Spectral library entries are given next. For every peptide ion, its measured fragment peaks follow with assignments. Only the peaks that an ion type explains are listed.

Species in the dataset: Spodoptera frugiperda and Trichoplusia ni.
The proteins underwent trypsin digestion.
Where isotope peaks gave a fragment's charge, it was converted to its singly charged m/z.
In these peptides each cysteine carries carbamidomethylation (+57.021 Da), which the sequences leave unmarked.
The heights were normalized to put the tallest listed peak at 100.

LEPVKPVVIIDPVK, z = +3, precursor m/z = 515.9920
129.1025	27	y1-H2O
147.1127	9	y1
169.1339	19	internal PV-CO
197.1288	23	internal PV
215.1392	52	a2
228.1700	6	y2-H2O
243.1343	25	b2
296.1971	5	internal PVV
312.1566	2	internal DPV
325.2246	11	y3-H2O
343.2347	34	y3
409.2798	4	internal PVVI
440.2534	1	y4-H2O
458.2611	7	y4
481.8050	2	y9-NH3(2+)
521.3481	4	internal PVKPV
571.3439	16	y5
620.4142	10	internal PVKPVV
637.3967	6	internal PVVIID
684.4271	15	y6
765.4827	7	y7-H2O
783.5010	11	y7
882.5756	2	y8
961.6193	14	y9-H2O
979.6184	100	y9
1107.7170	36	y10
1303.8322	32	y12
How sure: firm

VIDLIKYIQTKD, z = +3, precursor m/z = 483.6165
136.0755	11	Y immonium
185.1650	100	a2
201.1237	51	internal ID-CO
213.1595	27	b2
229.1173	54	internal ID
230.1497	12	internal TK
242.1867	9	internal IK
262.1402	29	y2
328.1863	6	b3
342.2035	11	internal IDL
363.1874	22	y3
448.2504	9	y7(2+)
604.3297	11	y5
767.3998	33	y6
895.4918	70	y7
1236.6854	47	y10
How sure: firm

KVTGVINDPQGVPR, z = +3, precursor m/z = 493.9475
175.1194	6	y1
198.1234	2	internal PQ-CO
200.1395	7	internal IN-CO
201.1235	3	internal VT
202.0815	2	internal ND-CO
226.1198	9	internal PQ
228.1349	2	internal IN
230.0772	3	internal ND
255.1457	9	y2-NH3
258.1446	6	internal VTG
272.1721	14	y2
329.2199	3	b3
343.1621	6	internal IND
354.2161	2	y3-NH3
371.2370	4	y3
428.2617	59	y4
457.3157	6	a5
485.3103	34	b5
539.2952	17	y5-NH3
556.3220	29	y5
570.3998	2	a6
598.3951	14	b6
636.3461	12	y6-NH3
653.3741	100	y6
712.4385	3	b7
768.4027	5	y7
810.4361	6	b8-NH3
827.4637	32	b8
882.4437	6	y8
How sure: firm

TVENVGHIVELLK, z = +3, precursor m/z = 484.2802
129.1021	14	y1-H2O
130.0862	6	y1-NH3
147.1131	17	y1
173.1288	100	a2
201.1236	17	b2
260.1988	5	y2
426.2740	4	y7(2+)
466.2607	52	b9-H2O(2+)
601.3849	9	y5
714.4775	11	y6
908.5543	44	y8
1232.7083	34	y11-H2O
1250.7135	31	y11
How sure: firm

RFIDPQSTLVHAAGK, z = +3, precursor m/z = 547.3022
120.0811	9	F immonium
129.1019	5	y1-H2O
147.1125	2	y1
204.1349	5	y2
215.1387	2	internal TL
216.0985	14	internal QS
226.1183	8	internal PQ
242.1373	3	y5(2+)
275.1707	3	y3
315.1703	3	b5(2+)
346.2095	8	y4
379.2050	7	b6(2+)
417.2608	6	b3
464.2386	2	b8-H2O(2+)
483.2680	23	y5
532.2881	100	b4
541.6315	5	prec-NH3(3+)
582.3348	26	y6
629.3390	10	b5
695.4228	17	y7
757.4053	14	b6
796.4744	12	y8
826.4218	10	b7-H2O
883.5018	31	y9
927.4687	6	b8-H2O
928.4596	5	b8-NH3
945.4951	5	b8
946.5011	6	b8 isotope
1108.6094	7	y11
1157.6249	4	b10
How sure: firm